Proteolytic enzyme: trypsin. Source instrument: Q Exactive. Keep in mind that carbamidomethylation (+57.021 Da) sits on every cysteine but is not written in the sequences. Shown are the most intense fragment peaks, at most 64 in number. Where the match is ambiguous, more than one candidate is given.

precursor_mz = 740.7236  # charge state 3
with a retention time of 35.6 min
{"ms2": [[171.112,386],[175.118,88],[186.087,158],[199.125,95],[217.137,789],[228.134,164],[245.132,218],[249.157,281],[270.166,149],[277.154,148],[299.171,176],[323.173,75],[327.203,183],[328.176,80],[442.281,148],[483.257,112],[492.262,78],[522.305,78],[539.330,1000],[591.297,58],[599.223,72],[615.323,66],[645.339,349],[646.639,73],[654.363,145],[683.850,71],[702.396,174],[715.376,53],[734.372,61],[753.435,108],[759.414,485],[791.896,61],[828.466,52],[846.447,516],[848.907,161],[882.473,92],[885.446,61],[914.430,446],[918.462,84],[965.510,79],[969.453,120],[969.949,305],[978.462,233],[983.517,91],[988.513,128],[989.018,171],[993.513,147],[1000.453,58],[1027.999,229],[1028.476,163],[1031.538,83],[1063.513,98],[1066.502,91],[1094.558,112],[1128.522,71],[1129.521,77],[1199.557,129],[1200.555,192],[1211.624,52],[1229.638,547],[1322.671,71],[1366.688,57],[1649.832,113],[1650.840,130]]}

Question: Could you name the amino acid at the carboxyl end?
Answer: Residue: arginine (R).

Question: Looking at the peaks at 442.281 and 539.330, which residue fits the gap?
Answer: With a residue mass of 97.053, proline (P) matches the gap of 97.049.

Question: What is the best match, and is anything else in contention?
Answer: MIPTKPMVVETFSGYPPLGR - 0.99

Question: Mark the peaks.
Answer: y1 at 175.118, a2 at 217.137, b2 at 245.132, y5++ at 270.166, internal-PTK at 327.203, y4 at 442.281, y5-NH3 at 522.305, y5 at 539.330, internal-PTKPMV at 654.363, y6 at 702.396, y7 at 759.414, y8 at 846.447, y18++ at 988.513, y18++ 13C at 989.018, y9 at 993.513, y10 at 1094.558, y12 at 1322.671, y15 at 1649.832, y15 13C at 1650.840

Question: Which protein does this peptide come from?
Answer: Elongation factor 1-alpha (GSMUA_151810.1, A0A804JD20, Musa acuminata), residues 392 to 411; number of other genes with the same peptide: 1.

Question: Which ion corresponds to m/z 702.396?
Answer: The peak at m/z 702.396 comes from y6, that is, the last 6 residues (YPPLGR), charge 1+.